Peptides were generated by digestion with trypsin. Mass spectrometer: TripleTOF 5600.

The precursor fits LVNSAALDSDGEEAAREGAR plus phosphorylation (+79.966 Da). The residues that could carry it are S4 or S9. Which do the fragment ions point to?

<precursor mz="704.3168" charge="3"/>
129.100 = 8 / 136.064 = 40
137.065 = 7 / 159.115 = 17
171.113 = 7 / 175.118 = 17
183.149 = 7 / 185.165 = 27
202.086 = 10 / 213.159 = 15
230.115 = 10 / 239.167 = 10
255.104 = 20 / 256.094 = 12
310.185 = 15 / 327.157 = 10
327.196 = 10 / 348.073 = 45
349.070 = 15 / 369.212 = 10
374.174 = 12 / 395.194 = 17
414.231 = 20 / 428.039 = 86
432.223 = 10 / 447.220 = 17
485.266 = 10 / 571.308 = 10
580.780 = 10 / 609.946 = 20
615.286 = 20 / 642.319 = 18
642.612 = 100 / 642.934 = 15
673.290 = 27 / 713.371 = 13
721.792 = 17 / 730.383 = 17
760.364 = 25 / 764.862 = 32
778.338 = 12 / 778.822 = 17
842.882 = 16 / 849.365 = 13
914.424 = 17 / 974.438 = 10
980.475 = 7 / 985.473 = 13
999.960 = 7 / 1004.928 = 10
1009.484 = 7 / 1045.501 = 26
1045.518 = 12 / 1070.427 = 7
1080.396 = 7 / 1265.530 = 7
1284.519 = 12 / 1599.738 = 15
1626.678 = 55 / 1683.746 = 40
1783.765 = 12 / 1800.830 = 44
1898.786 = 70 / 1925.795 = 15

Assigned site S9: LVNSAALDS[+79.9663]DGEEAAREGAR. b4 at 414.231, y13^2 at 721.792 and y15 at 1626.678 can be matched with the modification on S9, but not with it on S4.

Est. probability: 99%
Assignments: y1 (175.118); y4 (432.223); y7 (730.383); y10 (1045.501); y13^2 (721.792); y14^2 (778.338); y15 (1626.678); y16^2 (849.365); y18 (1898.786); b2 (213.159); b4 (414.231); b5 (485.266); y6-NH3 (642.319); y7-NH3 (713.371); y12-H3PO4^2 (615.286); y15-H3PO4^2 (764.862); y16-H3PO4 (1599.738); y18-H3PO4 (1800.830); a2 (185.165); int. SAA (230.115)